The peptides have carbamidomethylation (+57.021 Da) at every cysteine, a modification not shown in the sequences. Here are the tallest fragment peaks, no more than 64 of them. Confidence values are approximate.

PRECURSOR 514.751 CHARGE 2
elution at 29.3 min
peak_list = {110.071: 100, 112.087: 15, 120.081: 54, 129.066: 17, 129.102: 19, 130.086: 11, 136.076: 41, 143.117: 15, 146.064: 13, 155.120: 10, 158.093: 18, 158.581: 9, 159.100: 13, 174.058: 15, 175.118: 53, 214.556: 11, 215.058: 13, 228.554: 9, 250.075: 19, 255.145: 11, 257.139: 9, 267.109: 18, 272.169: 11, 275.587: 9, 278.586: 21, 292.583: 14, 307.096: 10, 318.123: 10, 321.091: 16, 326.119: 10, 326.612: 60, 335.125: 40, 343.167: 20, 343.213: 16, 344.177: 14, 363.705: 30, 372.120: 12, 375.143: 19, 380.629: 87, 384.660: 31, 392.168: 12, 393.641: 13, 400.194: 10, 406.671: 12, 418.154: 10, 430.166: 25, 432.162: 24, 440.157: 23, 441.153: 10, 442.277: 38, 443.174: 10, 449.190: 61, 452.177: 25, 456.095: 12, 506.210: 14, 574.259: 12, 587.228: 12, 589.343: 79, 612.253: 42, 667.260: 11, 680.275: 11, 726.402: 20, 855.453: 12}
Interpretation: [+42.0106]-MEHFVAPR (very high)
Matched intensity: 37%; Backbone bonds with an ion: 7 of 7; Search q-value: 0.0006
Peaks accounted for: 175.118 y1, 272.169 y2, 343.213 y3, 442.277 y4, 589.343 y5, 726.402 y6, 363.705 y6^2, 855.453 y7, 174.058 b1, 440.157 b3, 587.228 b4, 158.093 y1-NH3, 255.145 y2-NH3, 146.064 a1, 110.071 immonium H, 112.087 immonium R-NH3, 120.081 immonium F

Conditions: Conditions of this sample: organism: Plasmodium falciparum. The proteins had been digested by trypsin. Peptides were fragmented with HCD.